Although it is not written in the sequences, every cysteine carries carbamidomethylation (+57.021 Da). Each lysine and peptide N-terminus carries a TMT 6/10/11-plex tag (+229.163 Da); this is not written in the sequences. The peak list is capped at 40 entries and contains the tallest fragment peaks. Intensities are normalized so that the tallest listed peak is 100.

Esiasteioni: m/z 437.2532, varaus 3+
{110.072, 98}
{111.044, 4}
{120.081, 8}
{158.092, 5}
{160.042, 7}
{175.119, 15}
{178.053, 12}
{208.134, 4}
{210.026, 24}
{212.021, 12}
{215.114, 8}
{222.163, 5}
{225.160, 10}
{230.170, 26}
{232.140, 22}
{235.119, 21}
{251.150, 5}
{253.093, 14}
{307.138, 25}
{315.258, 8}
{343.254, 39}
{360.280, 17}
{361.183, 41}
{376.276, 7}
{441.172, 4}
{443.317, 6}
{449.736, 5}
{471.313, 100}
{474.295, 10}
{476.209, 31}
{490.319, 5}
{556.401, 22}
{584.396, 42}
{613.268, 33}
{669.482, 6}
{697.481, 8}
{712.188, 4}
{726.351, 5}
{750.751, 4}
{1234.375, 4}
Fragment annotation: [(175.12, "y1 +R"), (232.14, "y2 +G"), (361.18, "y3 +E"), (476.21, "y4 +D"), (613.27, "y5 +H"), (307.14, "y5++"), (726.35, "y6 +L"), (343.25, "b1 +L"), (471.31, "b2 +Q"), (584.40, "b3 +L"), (697.48, "b4 +L"), (158.09, "y1-NH3"), (215.11, "y2-NH3"), (315.26, "a1"), (443.32, "a2"), (556.40, "a3"), (669.48, "a4"), (251.15, "internal LH"), (253.09, "internal HD"), (110.07, "immonium H"), (230.17, "tag ion")]
Match: LQLLHDEGR
Reliability: 99%
Other possibilities: -
PTMs: only the fixed ones; Molecular formula: C54[13C]4H97N16[15N]O17; Precursor error: +1.9 ppm; Matched intensity: 77%; Bond coverage: 8 of 8; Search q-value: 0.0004; Precursor neutral mass: 1308.738 Da

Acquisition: The proteins underwent trypsin digestion.